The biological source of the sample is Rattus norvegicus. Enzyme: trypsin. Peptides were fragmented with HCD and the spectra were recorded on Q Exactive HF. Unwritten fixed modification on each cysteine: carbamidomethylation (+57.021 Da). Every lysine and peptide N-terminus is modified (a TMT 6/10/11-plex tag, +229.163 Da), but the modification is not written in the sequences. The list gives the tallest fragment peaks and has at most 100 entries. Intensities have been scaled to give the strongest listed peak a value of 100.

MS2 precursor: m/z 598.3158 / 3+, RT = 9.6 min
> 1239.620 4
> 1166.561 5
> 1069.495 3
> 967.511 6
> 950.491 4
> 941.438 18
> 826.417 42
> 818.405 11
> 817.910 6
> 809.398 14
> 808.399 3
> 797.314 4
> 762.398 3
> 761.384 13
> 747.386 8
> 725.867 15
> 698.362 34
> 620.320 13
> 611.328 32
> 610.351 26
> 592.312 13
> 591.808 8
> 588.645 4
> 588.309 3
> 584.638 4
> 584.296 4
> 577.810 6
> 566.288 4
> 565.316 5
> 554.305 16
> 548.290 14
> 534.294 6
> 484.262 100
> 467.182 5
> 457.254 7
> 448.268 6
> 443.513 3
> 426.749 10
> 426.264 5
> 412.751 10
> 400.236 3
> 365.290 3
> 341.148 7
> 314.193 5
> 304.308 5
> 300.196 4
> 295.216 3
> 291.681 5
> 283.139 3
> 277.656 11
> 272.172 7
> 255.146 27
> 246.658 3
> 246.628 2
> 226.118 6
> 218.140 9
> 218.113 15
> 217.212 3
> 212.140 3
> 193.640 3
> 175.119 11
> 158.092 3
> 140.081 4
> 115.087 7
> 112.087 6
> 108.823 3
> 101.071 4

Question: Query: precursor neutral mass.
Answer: Using (m/z − 1.00728) × 3, the mass is 1791.926 Da.

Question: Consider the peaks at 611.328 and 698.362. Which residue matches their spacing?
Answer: The gap amounts to 87.034; the matching residue is serine (S) at residue mass 87.032.

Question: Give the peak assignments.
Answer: immonium Q 101.071; immonium R-NH3 112.087; y1-NH3+ 158.092; y1+ 175.119; b1++ 193.640; internal PQ 226.118; y2-NH3+ 255.146; y2+ 272.172; y6++ 277.656; internal PGGA 283.139; b4++ 314.193; internal PQD 341.148; y4+ 400.236; b2-NH3+ 426.264; b6++ 426.749; y5+ 457.254; b7++ 484.262; b8++ 548.290; y6+ 554.305; b9++ 591.808; prec-H2O+++ 592.312; b4-NH3+ 610.351; y7+ 611.328; b10++ 620.320; y8+ 698.362; b13++ 725.867; b14++ 761.384; y9-H2O+ 808.399; y9-NH3+ 809.398; y9+ 826.417; y10+ 941.438; b7-NH3+ 950.491; b7+ 967.511; y11+ 1069.495; y12+ 1166.561; b10+ 1239.620

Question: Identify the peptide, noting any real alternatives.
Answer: RGPSPQDQSGPGGAPR
Probability correct: 99%